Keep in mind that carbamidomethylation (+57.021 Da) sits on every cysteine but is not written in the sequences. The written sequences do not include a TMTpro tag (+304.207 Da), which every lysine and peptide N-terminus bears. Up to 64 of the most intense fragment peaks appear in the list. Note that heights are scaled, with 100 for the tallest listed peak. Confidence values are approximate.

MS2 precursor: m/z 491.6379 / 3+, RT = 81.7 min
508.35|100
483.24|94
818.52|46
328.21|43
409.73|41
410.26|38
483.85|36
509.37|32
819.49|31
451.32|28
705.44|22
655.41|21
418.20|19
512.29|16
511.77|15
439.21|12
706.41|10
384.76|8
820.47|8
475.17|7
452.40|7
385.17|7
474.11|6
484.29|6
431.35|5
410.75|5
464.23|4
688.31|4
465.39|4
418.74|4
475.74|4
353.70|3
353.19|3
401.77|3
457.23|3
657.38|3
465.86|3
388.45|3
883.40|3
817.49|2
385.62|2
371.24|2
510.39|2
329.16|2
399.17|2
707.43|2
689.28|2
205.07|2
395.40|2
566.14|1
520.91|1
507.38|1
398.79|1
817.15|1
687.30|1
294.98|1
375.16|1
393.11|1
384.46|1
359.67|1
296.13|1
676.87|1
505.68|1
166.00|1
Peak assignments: y1 (451.32), y2 (508.35), y3 (655.41), y3²⁺ (328.21), y4²⁺ (384.76), b4 (705.44), b5 (818.52)
What it could be:
#1 TDLALFGK [99%]
Mods: only the fixed ones | Molecular formula: C56[13C]14H115N11[15N]4O18 | Monoisotopic mass: 1471.8896 Da | Error: +1.6 ppm | Backbone bonds with an ion: 4 of 7 | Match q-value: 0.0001 | Source protein: Putative integrin-like protein (KY5_0217c, A0A291Q161) | Protein positions: 186-193 | Protein's organism: Streptomyces formicae | Residues the ladder does not order: T1-A4

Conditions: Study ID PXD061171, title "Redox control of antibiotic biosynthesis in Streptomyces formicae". Derived from Streptomyces formicae. Sample conditions: material: whole-cell biomass; medium: SFM agar; time: 5 days growth. The sample was digested using trypsin. The instrument was Orbitrap Eclipse, and the fragmentation method was CID.